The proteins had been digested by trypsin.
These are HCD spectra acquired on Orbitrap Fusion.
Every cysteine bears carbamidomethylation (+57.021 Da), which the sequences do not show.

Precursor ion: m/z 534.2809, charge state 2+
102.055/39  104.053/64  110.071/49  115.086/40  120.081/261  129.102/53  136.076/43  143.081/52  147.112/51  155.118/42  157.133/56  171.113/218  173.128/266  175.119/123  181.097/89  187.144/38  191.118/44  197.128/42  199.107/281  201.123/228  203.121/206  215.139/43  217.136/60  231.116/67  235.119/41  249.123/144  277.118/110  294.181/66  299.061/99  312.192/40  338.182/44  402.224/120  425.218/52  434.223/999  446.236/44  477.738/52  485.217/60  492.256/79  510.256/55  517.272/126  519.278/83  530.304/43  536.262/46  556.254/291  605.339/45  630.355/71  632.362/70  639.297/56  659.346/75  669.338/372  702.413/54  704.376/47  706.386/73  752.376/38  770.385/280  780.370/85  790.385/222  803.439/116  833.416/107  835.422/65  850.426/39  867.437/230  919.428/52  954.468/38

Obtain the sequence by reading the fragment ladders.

Taking the precursor at m/z 534.2809 with its charge of 2+, we get a neutral mass of 1066.547 Da.

y series, reading in from the C-terminus, initial value water plus a proton (19.018):
y1 175.119: +156.101 = R
y2 338.182: +163.063 = Y
y3 485.217: +147.035 = M(+15.99)
y4 556.254: +71.037 = A
y5 669.338: +113.084 = L/I
y6 770.385: +101.047 = T
y7 867.437: +97.052 = P
y8 954.468: +87.031 = S
What is left from the last y ion to MH+: 113.09 = L/I

The match is the peptide LSPTLAM[Oxidation]YR. Its calculated mass is 1066.548 Da. The ladders do not distinguish L from I.

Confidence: 0.99
Ion assignments: 104.053: imm M, 136.076: imm Y, 171.113: int(PT-28), 173.128: a2, 175.119: y1, 181.097: int(PT-18), 187.144: int(TL-28), 197.128: int(TL-18), 199.107: int(PT), 201.123: b2, 215.139: int(TL), 294.181: int(PTL-18), 312.192: int(PTL), 338.182: y2, 402.224: y7-64^2, 425.218: y7-18^2, 434.223: y7^2, 477.738: y8^2, 485.217: y3, 492.256: y4-64, 556.254: y4, 605.339: y5-64, 669.338: y5, 706.386: y6-64, 752.376: y6-18, 770.385: y6, 803.439: y7-64, 867.437: y7, 954.468: y8
Likely co-fragmented peptide: FEMEQNLR/2 at m/z 533.75, with 277.118: b2, 530.304: y4, 659.346: y5, 790.385: y6, 919.428: y7